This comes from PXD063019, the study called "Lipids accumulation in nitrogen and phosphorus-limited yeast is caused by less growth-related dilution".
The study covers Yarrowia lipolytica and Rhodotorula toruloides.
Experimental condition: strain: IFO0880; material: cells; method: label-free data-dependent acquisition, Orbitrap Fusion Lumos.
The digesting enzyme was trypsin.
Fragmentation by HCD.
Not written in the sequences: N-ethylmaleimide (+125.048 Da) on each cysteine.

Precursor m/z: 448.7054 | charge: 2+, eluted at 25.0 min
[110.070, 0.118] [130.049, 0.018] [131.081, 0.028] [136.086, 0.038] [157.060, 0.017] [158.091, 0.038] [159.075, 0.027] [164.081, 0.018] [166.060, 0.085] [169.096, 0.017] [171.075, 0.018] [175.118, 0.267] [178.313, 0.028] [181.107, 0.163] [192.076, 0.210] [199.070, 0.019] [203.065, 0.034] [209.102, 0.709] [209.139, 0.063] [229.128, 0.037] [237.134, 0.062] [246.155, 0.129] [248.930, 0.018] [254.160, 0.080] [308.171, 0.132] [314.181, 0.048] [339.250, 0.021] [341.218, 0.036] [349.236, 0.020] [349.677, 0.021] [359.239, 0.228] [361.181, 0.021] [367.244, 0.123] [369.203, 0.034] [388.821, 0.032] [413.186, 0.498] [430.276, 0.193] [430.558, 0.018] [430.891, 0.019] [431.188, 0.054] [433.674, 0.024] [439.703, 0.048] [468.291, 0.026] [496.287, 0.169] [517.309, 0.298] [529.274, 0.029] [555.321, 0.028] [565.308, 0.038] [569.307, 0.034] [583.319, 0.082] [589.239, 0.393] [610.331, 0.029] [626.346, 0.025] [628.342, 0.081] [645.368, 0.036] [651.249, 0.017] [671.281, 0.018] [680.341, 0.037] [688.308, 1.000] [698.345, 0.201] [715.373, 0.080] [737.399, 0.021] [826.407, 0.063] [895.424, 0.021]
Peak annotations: y1 +R (175.118), y3 +AD (361.181), y4 +C (589.239), y5 +V (688.308), y6 2+ +H (413.186), b2 +AH (209.102), b3 +V (308.171), y1-NH3 (158.091), y5-NH3 (671.281), a2 (181.107), parent-H2O 2+ (439.703), internal HV-CO (209.139), internal HV (237.134), imm(H) (110.070)
Call: AHVCADR (80%) / AHVCDAR (20%)
These differ by one swap of neighbours.